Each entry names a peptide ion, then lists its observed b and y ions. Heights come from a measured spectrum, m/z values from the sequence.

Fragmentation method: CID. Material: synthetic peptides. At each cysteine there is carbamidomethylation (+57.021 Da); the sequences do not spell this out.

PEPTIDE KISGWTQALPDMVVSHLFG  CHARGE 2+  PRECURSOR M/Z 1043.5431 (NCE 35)
329.218 1 b3+
336.192 1 y3+
386.240 1 b4+
473.251 4 y4+
493.277 1 b9++
502.747 1 y9++
551.273 1 y10++
560.283 9 y5+
572.319 5 b5+
599.317 1 b11++
643.334 1 y12++
659.351 6 y6+
664.837 1 b12++
673.367 4 b6+
707.363 1 y13++
714.371 3 b13++
758.420 4 y7+
763.905 1 b14++
801.425 8 b7+
807.421 2 b15++
850.927 1 y15++
872.462 14 b8+
875.951 20 b16++
879.438 19 y16++
889.460 13 y8+
932.493 100 b17++
979.496 7 y18++
985.547 69 b9+
1004.487 3 y9+
1006.027 72 b18++

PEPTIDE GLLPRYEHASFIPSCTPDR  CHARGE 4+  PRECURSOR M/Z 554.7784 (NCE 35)
171.113 1 b2+
175.119 5 y1+
194.103 3 y3++
244.627 4 y4++
269.179 1 b5++
284.197 2 b3+
290.146 2 y2+
322.843 1 b8+++
324.642 3 y5++
346.522 1 b9+++
368.158 1 y6++
375.533 1 b10+++
381.250 1 b4+
387.199 39 y3+
415.232 2 b7++
416.685 23 y7++
424.556 1 b11+++
462.251 4 b12+++
463.219 5 y12+++
473.227 3 y8++
483.761 16 b8++
488.246 24 y4+
494.602 9 b13+++
519.280 14 b9++
523.612 100 b14+++
537.351 26 b5+
562.796 3 b10++
576.956 3 b15+++
590.277 4 y10++
610.638 10 b16+++
612.621 1 y15+++
636.330 31 b11++
648.277 8 y5+
681.332 4 b18+++
682.667 4 y17+++
692.872 93 b12++
700.414 4 b6+
720.362 3 y18+++
735.309 3 y6+
741.399 3 b13++
758.846 3 y13++
784.915 8 b14++
829.457 2 b7+
832.362 4 y7+
840.378 1 y14++
864.930 8 b15++
918.428 1 y15++
945.446 1 y8+
966.516 1 b8+
1021.494 1 b18++
1023.497 1 y17++
1037.553 1 b9+
1271.653 1 b11+
1384.737 1 b12+

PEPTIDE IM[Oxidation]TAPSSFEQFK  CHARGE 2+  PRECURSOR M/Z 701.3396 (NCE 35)
261.127 10 b2+
294.181 1 y2+
362.174 7 b3+
393.195 1 y6++
422.240 2 y3+
433.212 19 b4+
520.756 1 y9++
530.264 1 b5+
551.282 2 y4+
571.280 1 y10++
617.296 1 b6+
644.798 4 y11++
698.351 1 y5+
704.328 1 b7+
785.383 2 y6+
851.397 1 b8+
872.415 2 y7+
969.468 100 y8+
980.439 1 b9+
1040.505 14 y9+
1108.498 2 b10+
1141.552 43 y10+
1255.566 2 b11+
1288.588 1 y11+

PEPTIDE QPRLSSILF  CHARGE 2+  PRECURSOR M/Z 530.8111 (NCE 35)
166.086 24 y1+
226.119 1 b2+
248.156 1 b4++
279.170 43 y2+
335.188 1 b6++
391.730 11 b7++
392.254 6 y3+
418.255 1 y7++
448.272 100 b8++
479.286 2 y4+
495.304 2 b4+
566.318 1 y5+
582.336 2 b5+
669.368 3 b6+
679.403 1 y6+
782.452 39 b7+
835.504 1 y7+
895.536 22 b8+
932.556 1 y8+

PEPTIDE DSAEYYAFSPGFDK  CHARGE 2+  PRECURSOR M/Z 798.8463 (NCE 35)
262.140 3 y2+
274.103 1 b3+
399.195 1 y7++
403.146 7 b4+
409.208 2 y3+
466.230 2 y4+
516.245 1 y9++
563.282 89 y5+
566.209 15 b5+
597.777 2 y10++
650.314 100 y6+
662.298 3 y11++
697.817 4 y12++
729.273 25 b6+
741.333 1 y13++
800.310 1 b7+
868.420 54 y8+
947.378 58 b8+
1031.483 54 y9+
1034.410 46 b9+
1131.463 1 b10+
1188.484 3 b11+
1194.547 26 y10+
1323.589 5 y11+
1335.553 7 b12+
1394.626 1 y12+
1450.580 3 b13+

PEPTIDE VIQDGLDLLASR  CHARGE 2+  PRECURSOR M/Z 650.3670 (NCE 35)
213.160 7 b2+
262.151 14 y2+
333.188 23 y3+
341.218 10 b3+
394.237 1 y7++
422.748 1 y8++
446.272 17 y4+
456.245 9 b4+
480.261 1 y9++
513.267 4 b5+
544.291 100 y10++
559.356 10 y5+
626.351 12 b6+
674.383 27 y6+
741.378 7 b7+
787.467 8 y7+
844.489 18 y8+
854.462 11 b8+
959.516 43 y9+
967.546 15 b9+
1038.583 14 b10+
1087.574 30 y10+
1125.615 3 b11+
1200.658 1 y11+

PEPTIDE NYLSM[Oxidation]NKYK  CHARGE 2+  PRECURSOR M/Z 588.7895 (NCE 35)
278.114 27 b2+
310.176 13 y2+
350.178 1 y5++
391.198 44 b3+
393.694 2 y6++
434.205 1 b7++
438.271 4 y3+
450.236 31 y7++
478.230 4 b4+
515.737 1 b8++
531.768 35 y8++
552.314 8 y4+
625.265 1 b5+
699.349 11 y5+
739.308 2 b6+
786.381 100 y6+
867.403 11 b7+
899.466 91 y7+
1030.466 17 b8+
1062.529 1 y8+

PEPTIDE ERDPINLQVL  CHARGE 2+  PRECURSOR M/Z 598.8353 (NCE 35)
231.170 16 y2+
286.151 2 b2+
306.161 1 b5++
359.229 6 y3+
363.182 1 b6++
401.178 3 b3+
419.725 4 b7++
472.313 8 y4+
483.754 19 b8++
498.231 4 b4+
533.288 100 b9++
586.356 7 y5+
611.315 7 b5+
699.440 1 y6+
725.358 11 b6+
796.493 2 y7+
838.442 14 b7+
911.520 2 y8+
966.500 34 b8+
1065.569 4 b9+
1067.621 1 y9+

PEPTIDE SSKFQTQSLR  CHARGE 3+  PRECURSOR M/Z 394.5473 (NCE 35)
152.087 1 b3++
175.071 27 b2+
175.119 27 y1+
188.121 2 y3++
225.621 1 b4++
252.150 9 y4++
288.203 10 y2+
289.650 12 b5++
302.674 27 y5++
303.166 27 b3+
340.174 34 b6++
366.704 3 y6++
375.235 100 y3+
404.203 11 b7++
440.238 8 y7++
447.719 5 b8++
450.235 4 b4+
503.294 50 y4+
504.261 86 b9++
504.285 86 y8++
547.801 30 y9++
578.293 20 b5+
604.341 19 y5+
679.341 5 b6+
807.400 1 b7+
879.468 1 y7+

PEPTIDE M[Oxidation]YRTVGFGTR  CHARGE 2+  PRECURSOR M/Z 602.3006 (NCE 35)
175.119 22 y1+
269.143 1 y5++
276.167 11 y2+
311.106 11 b2+
333.188 25 y3+
334.165 4 b5++
369.201 2 y7++
447.251 10 y8++
467.207 23 b3+
480.257 23 y4+
515.245 25 b9++
528.783 24 y9++
537.278 87 y5+
568.255 19 b4+
636.346 36 y6+
667.323 29 b5+
724.345 19 b6+
737.394 100 y7+
871.413 38 b7+
893.495 4 y8+
928.435 24 b8+
1029.482 59 b9+
1056.558 5 y9+